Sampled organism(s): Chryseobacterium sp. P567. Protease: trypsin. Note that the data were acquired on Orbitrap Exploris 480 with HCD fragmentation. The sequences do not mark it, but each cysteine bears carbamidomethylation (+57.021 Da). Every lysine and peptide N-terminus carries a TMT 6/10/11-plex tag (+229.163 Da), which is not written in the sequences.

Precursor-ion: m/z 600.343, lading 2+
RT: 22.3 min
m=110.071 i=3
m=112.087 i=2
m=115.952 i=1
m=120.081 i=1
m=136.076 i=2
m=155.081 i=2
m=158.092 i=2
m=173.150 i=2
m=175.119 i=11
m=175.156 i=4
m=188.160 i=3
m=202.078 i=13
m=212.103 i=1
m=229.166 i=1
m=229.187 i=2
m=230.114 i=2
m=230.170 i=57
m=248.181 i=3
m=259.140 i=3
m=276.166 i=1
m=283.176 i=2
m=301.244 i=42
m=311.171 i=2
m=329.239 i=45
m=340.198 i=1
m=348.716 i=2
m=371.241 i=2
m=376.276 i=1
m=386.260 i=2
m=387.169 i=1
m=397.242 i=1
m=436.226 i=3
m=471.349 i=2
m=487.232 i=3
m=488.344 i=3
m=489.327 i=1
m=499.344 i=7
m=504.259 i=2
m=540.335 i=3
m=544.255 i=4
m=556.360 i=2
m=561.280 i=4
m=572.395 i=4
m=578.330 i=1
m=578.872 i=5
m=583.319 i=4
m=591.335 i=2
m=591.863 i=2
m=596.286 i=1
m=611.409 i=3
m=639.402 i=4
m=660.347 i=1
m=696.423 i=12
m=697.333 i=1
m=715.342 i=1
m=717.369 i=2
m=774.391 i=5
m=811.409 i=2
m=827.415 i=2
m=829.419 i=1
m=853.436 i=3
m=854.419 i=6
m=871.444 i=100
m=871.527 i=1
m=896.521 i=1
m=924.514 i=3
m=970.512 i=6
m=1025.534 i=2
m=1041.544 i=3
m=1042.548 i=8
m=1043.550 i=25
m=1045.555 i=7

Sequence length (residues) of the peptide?
The peptide has 10 residues.

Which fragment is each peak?
y1	175.119
y2	276.166
y4	504.259
y5	561.280
y6	660.347
y7	717.369
y8	774.391
y9	871.444
y9²⁺	436.226
b1	329.239
b4	540.335
b5	639.402
b6	696.423
b8	924.514
y1-NH3	158.092
y2-NH3	259.140
y4-NH3	487.232
y5-NH3	544.255
y9-H2O	853.436
y9-NH3	854.419
a1	301.244
a5	611.409
a8	896.521
p-H2O²⁺	591.335
internal-PG	155.081
internal-PGG	212.103
internal-PGGV	311.171
internal-GPMT	387.169
immonium R-NH3	112.087
tag ion	230.170

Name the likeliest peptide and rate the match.
VPGGVGPMTR, very strong, 99%

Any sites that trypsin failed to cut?
Count: 0.

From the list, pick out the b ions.
b1, b4, b5, b6 and b8.

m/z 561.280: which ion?
m/z 561.280 is identified as y5, representing the last 5 residues (GPMTR), charge 1+.

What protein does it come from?
Bifunctional protein FolD (folD, A0AAD1DVT9, Chryseobacterium indologenes), residues 267 to 276 (other genes whose proteins hold it: 1).